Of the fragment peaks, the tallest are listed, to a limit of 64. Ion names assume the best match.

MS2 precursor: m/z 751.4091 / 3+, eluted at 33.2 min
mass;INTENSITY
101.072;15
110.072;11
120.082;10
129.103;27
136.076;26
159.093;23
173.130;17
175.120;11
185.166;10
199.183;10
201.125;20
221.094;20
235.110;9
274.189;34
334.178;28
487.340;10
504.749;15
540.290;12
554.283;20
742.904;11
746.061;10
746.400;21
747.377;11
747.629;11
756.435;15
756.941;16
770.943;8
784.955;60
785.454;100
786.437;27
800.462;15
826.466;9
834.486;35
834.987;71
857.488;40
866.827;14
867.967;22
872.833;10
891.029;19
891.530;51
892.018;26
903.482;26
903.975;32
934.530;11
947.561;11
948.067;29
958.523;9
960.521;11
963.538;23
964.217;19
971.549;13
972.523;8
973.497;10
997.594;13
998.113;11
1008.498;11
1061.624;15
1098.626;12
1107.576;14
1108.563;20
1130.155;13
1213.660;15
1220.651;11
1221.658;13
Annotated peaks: y1 = 175.120; y2 = 274.189; y7 = 800.462; y8 = 857.488; y10 = 1098.626; y11 = 1213.660; y15++ = 786.437; y16++ = 867.967; y17++ = 903.482; b2 = 221.094; b3 = 334.178; immonium Q = 101.072; immonium Y = 136.076
Putative peptide: YGLIAYASSLDQIGPVSKDVR
Confidence: almost certain
Other candidates: none found
Formula: C101H162N26O32 | Organism: Acididesulfobacillus acetoxydans | Observed mass: 2251.205 Da | Order taken from the database: Y1-G2, A7-L10, Q12-I13, P15-D19

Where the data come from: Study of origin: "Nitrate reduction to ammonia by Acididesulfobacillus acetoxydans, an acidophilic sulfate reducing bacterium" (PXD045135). Sample source (organism): Acididesulfobacillus acetoxydans. Sample details: strain: DSM 29876; material: cells; medium: anoxic basal medium with glycerol and yeast extract; time: mid-exponential phase; treatment: nitrate as electron acceptor (20 mM nitrate). Cleavage enzyme: trypsin. Run on Orbitrap Exploris 480, fragmented with HCD.